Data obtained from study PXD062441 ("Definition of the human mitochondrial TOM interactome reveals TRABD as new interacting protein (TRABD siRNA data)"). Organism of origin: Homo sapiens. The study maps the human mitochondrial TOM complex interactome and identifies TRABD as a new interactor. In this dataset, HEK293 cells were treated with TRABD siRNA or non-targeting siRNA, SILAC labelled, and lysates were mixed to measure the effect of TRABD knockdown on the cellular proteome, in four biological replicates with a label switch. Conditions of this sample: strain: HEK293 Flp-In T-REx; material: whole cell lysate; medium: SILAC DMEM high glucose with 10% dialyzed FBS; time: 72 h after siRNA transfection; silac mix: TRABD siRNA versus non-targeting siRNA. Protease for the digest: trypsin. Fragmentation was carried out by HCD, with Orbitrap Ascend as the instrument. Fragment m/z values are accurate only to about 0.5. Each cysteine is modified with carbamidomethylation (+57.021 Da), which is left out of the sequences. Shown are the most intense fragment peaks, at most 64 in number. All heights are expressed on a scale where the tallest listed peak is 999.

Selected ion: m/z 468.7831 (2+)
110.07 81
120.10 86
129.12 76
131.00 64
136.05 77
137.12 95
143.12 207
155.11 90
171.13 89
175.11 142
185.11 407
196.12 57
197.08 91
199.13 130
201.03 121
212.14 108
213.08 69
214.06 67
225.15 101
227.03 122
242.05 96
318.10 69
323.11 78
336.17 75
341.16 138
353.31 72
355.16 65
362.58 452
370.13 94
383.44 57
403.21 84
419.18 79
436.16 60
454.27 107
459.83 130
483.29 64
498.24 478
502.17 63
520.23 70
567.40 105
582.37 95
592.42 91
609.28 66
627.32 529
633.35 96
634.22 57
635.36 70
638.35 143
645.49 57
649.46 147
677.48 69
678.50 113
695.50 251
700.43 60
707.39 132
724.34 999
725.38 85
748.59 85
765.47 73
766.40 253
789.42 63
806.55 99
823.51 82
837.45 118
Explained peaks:
  155.11 y(1) +K[+8.0142]
  212.14 y(2) +G
  341.16 y(3) +E
  454.27 y(4) +I
  567.40 y(5) +I
  695.50 y(6) +Q
  823.51 y(7) +Q
  242.05 b(2) +IQ
  370.13 b(3) +Q
  483.29 b(4) +I
  137.12 y(1)-H2O
  323.11 y(3)-H2O
  436.16 y(4)-H2O
  677.48 y(6)-H2O
  225.15 b(2)-NH3
  353.31 b(3)-NH3
  707.39 b(6)-H2O
  765.47 b(7)-NH3
  459.83 precursor-H2O++
Assignment: IQQIIEGK[+8.0142], near certain, 99%
Mods: a heavy SILAC label on K8
Calculated monoisotopic mass: 935.5531 Da
Explained intensity: 23%
Taxon: Homo sapiens
Neutral mass: 935.552 Da